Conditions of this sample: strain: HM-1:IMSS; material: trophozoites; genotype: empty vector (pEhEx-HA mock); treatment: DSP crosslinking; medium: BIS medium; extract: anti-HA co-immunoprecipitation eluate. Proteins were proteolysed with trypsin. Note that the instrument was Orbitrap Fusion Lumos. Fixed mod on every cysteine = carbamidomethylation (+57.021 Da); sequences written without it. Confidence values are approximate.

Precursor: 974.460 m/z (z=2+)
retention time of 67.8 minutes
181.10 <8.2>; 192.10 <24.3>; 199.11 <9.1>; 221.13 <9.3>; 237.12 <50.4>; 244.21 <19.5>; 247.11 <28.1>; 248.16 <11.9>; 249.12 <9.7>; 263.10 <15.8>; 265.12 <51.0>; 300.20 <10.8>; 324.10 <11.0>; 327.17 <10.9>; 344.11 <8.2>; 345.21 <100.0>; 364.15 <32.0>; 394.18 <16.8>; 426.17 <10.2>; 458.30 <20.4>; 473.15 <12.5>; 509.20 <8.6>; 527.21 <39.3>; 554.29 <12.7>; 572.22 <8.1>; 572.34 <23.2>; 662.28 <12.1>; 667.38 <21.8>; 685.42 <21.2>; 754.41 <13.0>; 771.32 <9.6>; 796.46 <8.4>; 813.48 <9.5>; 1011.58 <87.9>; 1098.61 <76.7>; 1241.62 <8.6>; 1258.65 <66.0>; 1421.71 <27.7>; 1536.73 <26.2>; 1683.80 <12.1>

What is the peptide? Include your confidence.
YTFDYCSPTQLNLPTK
Confidence in the match: confident

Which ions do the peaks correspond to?
248.16: y2+ +TK, 345.21: y3+ +P, 458.30: y4+ +L, 572.34: y5+ +N, 685.42: y6+ +L, 813.48: y7+ +Q, 1011.58: y9+ +PT, 1098.61: y10+ +S, 1258.65: y11+ +C, 1421.71: y12+ +Y, 1536.73: y13+ +D, 1683.80: y14+ +F, 265.12: b2+ +YT, 527.21: b4+ +FD, 796.46: y7-NH3+, 1241.62: y11-NH3+, 247.11: b2-H2O+, 394.18: b3-H2O+, 509.20: b4-H2O+, 237.12: a2+, 181.10: internal-PT-H2O, 199.11: internal-PT, 221.13: internal-TF-CO, 249.12: internal-TF, 263.10: internal-FD, 324.10: internal-YC, 327.17: internal-PTQ, 364.15: internal-TFD, 426.17: internal-FDY, 554.29: internal-PTQLN, 667.38: internal-PTQLNL

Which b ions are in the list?
b2 and b4.

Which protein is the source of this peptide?
Uncharacterized protein (EHI_070680, C4M5S0), residues 349 to 364.

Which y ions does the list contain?
y2, y3, y4, y5, y6, y7, y9, y10, y11, y12, y13 and y14.

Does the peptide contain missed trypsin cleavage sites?
Missed cleavages: none.